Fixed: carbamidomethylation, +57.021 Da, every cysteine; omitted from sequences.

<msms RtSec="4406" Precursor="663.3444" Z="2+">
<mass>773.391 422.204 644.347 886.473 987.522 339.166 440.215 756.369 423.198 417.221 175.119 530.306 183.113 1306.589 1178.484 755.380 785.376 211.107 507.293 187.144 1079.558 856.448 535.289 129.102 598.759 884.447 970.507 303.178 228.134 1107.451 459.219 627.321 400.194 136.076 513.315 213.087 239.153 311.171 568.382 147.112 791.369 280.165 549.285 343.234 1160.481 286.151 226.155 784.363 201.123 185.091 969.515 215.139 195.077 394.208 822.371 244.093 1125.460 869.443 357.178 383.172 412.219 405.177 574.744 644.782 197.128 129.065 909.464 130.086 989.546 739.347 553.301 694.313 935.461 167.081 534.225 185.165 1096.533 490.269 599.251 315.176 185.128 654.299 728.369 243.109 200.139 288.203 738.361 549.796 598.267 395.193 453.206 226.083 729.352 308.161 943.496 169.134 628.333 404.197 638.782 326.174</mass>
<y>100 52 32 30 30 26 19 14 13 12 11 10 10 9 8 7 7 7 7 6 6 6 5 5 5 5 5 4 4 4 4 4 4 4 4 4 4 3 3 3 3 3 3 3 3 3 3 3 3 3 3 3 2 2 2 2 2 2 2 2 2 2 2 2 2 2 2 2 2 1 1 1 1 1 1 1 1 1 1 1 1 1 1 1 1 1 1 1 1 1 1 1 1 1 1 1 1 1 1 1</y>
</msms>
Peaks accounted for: 175.119: y1 +R | 303.178: y2 +Q | 417.221: y3 +N | 530.306: y4 +L | 644.347: y5 +N | 773.391: y6 +E | 886.473: y7 +I | 987.522: y8 +T | 211.107: b2 +(pyro)-QV | 339.166: b3 +Q | 440.215: b4 +T | 553.301: b5 +I | 909.464: b8 +ENL | 286.151: y2-NH3 | 400.194: y3-NH3 | 627.321: y5-NH3 | 755.380: y6-H2O | 756.369: y6-NH3 | 869.443: y7-NH3 | 969.515: y8-H2O | 549.285: y9-H2O(2+) | 422.204: b4-H2O | 535.289: b5-H2O | 183.113: a2 | 311.171: a3 | 412.219: a4 | 187.144: int TI-CO | 197.128: int TI-H2O | 200.139: int VQ-CO | 215.139: int TI | 226.083: int EN-H2O | 228.134: int VQ | 243.109: int NQ | 244.093: int EN | 357.178: int IEN
Best hit: (pyro)-QVQTIENLNQR (prob. 0.99)
Elemental formula: C55H92N18O20
Precursor mass error: +0.5 ppm
Bond coverage: 9 of 10
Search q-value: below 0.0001
Source protein: Cilia- and flagella-associated protein 58 central coiled coil domain-containing protein (g.34947, A0A1B6ES40)
Neutral mass: 1324.674 Da
Residues whose order the peaks leave open: Q1-V2

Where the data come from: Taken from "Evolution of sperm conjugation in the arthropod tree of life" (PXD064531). Proteolysis was carried out with trypsin. Spectrometer: Orbitrap Fusion Lumos.